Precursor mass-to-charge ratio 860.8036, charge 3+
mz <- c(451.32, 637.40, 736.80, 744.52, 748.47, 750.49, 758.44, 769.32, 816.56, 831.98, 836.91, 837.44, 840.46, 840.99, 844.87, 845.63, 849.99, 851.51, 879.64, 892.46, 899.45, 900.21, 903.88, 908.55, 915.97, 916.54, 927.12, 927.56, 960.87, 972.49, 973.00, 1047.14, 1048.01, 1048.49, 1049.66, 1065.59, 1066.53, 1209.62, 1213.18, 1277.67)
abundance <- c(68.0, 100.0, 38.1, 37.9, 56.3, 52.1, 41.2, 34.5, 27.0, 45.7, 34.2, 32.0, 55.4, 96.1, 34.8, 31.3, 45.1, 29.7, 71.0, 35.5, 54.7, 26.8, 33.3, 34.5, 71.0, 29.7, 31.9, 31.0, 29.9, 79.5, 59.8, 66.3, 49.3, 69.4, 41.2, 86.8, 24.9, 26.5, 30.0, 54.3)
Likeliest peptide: (+304.21)-LYPEEILDTHWELWK(+304.21)
Match confidence: 0.99
Mass error: -1.2 ppm; Matched intensity: 36%; Bonds covered: 6 of 14; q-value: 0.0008; Protein match: Cathepsin K (CTSK, P61277); Location: 16-30; Measured neutral mass: 2579.389 Da
Assigned peaks: y1 = 451.32 | y2 = 637.40 | y3 = 750.49 | b10 2+ = 758.44 | b11 2+ = 851.51 | y4 = 879.64 | b12 2+ = 915.97 | b13 2+ = 972.49 | y5 = 1065.59 | y5 isotope = 1066.53 | b8 = 1277.67

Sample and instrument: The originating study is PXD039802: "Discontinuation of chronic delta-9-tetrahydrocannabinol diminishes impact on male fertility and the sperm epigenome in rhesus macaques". The sample was taken from Macaca mulatta. Sample details: run type: fraction series; material: seminal fluid; mixed conditions: pre-THC, moderate THC, heavy THC and post-discontinuation samples plus pooled reference. The protease used was trypsin. Instrument = Orbitrap Fusion. Fragment tolerance: 0.5 m/z.